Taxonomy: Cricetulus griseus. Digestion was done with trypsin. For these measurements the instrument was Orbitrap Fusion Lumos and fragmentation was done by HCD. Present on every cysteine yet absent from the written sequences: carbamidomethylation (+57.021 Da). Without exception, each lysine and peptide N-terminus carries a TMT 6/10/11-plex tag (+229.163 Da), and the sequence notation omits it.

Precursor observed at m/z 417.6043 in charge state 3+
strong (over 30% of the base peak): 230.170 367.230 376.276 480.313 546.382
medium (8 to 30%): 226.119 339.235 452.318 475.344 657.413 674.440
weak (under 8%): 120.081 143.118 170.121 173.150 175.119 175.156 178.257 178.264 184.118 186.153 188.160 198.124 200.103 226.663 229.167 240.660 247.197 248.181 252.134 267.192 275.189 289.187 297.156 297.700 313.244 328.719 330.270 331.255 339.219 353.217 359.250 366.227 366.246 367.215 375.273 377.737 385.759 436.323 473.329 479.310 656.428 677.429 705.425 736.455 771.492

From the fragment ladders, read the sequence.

The precursor sits at m/z 417.6043 with charge 3+, so the neutral mass is 1249.791 Da.

With water plus a proton (19.018) as the starting point, the y ladder from the C-terminus reads:
y1 376.276: +357.258 = K(+229.16)
y2 475.344: +99.068 = V
y3 546.382: +71.038 = A
y4 674.440: +128.058 = Q
y5 771.492: +97.052 = P
The last y ion falls 479.31 short of MH+, which corresponds to maybe H + L/I, after taking off the terminal +229.16; order not shown

b series, N-terminal residue first, counted from a proton (1.007):
b1 367.230: +366.223 = H with the terminal +229.16
b2 480.313: +113.083 = L/I
b4 705.425: +225.112 = maybe P + Q; order not shown
From the end of the b ladder to the whole peptide (MH+, less water): 527.36 = residues left unassigned

The peptide in the match is HLPQAVK, at 1249.791 Da by calculation. Caveat: nothing in these steps tells L from I.

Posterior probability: 99%
Peak labels: b1 = 367.230, b2 = 480.313, cleaved tag = 230.170, y1 = 376.276, y3 = 546.382, y2 = 475.344, a1 = 339.235, y4-17 = 657.413, int(PQ) = 226.119, a2 = 452.318, y4 = 674.440, int(PQ-28) = 198.124, b4^2+ = 353.217, b3^2+ = 289.187, int(PQA) = 297.156, b2^2+ = 240.660, b1^2+ = 184.118, y5-17^2+ = 377.737, b4 = 705.425, y5 = 771.492, y1-17 = 359.250, a4 = 677.429, int(QA) = 200.103, y4-18 = 656.428